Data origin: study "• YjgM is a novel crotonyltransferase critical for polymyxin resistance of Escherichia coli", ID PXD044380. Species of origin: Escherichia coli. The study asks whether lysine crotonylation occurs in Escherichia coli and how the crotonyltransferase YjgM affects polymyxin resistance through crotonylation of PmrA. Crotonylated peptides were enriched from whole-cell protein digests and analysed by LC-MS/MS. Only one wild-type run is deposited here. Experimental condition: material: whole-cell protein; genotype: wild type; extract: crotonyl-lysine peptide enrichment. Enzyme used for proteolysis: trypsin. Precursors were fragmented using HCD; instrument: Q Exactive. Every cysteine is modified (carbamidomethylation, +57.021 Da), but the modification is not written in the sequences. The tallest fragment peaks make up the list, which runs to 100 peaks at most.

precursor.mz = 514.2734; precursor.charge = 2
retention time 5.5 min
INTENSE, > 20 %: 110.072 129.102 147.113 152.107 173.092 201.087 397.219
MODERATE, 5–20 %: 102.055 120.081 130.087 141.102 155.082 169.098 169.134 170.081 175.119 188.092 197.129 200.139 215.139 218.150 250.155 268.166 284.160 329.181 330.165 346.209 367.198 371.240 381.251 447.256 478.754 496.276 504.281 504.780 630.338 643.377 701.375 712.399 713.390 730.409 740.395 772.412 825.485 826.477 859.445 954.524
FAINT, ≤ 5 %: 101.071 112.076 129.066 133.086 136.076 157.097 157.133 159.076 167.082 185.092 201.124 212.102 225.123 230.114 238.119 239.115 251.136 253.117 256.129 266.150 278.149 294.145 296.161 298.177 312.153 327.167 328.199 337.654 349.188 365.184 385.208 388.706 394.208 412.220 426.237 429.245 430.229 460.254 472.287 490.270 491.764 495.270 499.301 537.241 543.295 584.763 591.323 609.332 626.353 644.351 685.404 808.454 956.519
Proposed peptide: APSAAMQK(+68.03)R [0.90]
Chemical formula: C43H74N14O13S | Theoretical neutral mass: 1026.5280 Da | Error: +4.1 ppm | Matched intensity: 14% | Backbone bonds with an ion: 8 of 8 | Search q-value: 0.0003 | Protein match: Sodium/proline symporter (putP, P07117) | Protein positions: 475-483
Assigned peaks: imm(Q) = 101.071; a(2) = 141.102; b(2) = 169.098; y(1) = 175.119; b(3)-H2O = 238.119; b(3) = 256.129; b(4) = 327.167; y(2) = 371.240; y(7)(2+) = 430.229; y(8)(2+) = 478.754; y(3) = 499.301; y(4) = 630.338; y(5) = 701.375; y(6) = 772.412; y(7) = 859.445